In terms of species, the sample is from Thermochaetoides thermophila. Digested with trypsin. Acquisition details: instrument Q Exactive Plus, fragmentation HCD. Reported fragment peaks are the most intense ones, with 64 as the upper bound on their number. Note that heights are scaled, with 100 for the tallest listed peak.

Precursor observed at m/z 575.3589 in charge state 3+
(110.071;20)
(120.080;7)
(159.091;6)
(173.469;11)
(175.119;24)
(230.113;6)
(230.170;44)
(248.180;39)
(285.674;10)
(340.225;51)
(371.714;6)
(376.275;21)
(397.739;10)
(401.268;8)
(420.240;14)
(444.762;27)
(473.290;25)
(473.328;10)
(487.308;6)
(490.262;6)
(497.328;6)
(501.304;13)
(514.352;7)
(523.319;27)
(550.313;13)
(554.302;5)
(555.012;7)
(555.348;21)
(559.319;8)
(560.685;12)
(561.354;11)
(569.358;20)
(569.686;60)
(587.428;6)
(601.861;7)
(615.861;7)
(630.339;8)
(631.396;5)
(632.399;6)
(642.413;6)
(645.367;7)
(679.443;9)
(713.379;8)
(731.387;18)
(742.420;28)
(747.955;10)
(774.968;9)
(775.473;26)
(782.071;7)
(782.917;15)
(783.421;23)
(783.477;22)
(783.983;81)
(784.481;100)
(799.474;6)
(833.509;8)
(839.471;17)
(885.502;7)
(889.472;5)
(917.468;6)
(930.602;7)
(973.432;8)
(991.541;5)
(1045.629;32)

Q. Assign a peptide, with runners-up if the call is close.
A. (tmt)-K(tmt)LTEDFK(tmt)R
Assignment confidence: probable

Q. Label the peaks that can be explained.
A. 120.080 (immonium F) | 175.119 (y1) | 230.170 (tag ion) | 340.225 (y3^2) | 397.739 (y4^2) | 523.319 (b5^2) | 569.358 (prec-H2O^3) | 569.686 (prec-NH3^3) | 587.428 (b1) | 679.443 (y3) | 775.473 (b7^2) | 930.602 (b4) | 1045.629 (b5)

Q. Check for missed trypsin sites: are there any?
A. After K1 and K7; 2 in total.

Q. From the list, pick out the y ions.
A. y1, y3 and y4.

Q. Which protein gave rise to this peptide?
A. Uncharacterized protein (CTHT_0026480, G0S6J9, Chaetomium thermophilum), residues 182 to 189.